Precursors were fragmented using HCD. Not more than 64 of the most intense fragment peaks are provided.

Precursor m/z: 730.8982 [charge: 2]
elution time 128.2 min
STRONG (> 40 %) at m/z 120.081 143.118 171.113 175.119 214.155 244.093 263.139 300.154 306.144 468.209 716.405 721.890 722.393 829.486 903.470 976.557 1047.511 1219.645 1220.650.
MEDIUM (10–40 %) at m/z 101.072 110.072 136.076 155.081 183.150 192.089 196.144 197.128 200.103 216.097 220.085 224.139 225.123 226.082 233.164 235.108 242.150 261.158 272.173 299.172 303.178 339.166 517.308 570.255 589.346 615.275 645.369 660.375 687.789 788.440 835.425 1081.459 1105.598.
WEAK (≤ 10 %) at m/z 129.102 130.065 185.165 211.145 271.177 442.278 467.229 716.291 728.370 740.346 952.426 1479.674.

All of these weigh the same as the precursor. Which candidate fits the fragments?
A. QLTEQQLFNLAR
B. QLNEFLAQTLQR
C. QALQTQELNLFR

B, i.e. QLNEFLAQTLQR. The matched b and y ions number 4 for A, 10 for B and 2 for C.

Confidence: 0.99
Fragment matches: [(101.07, "a1"), (120.08, "imm F"), (175.12, "y1"), (200.10, "internal AQ"), (214.16, "a2"), (216.10, "internal NE-CO"), (224.14, "b2-H2O"), (225.12, "b2-NH3"), (226.08, "internal NE-H2O"), (233.16, "internal FL-CO"), (242.15, "b2"), (244.09, "internal NE"), (261.16, "internal FL"), (303.18, "y2"), (339.17, "b3-NH3"), (467.23, "b4-H2O"), (468.21, "b4-NH3"), (517.31, "y4"), (615.28, "b5-NH3"), (645.37, "y5"), (716.41, "y6"), (721.89, "parent-H2O²⁺"), (722.39, "parent-NH3²⁺"), (728.37, "b6-NH3"), (829.49, "y7"), (976.56, "y8"), (1105.60, "y9"), (1219.65, "y10"), (1220.65, "y10+i")]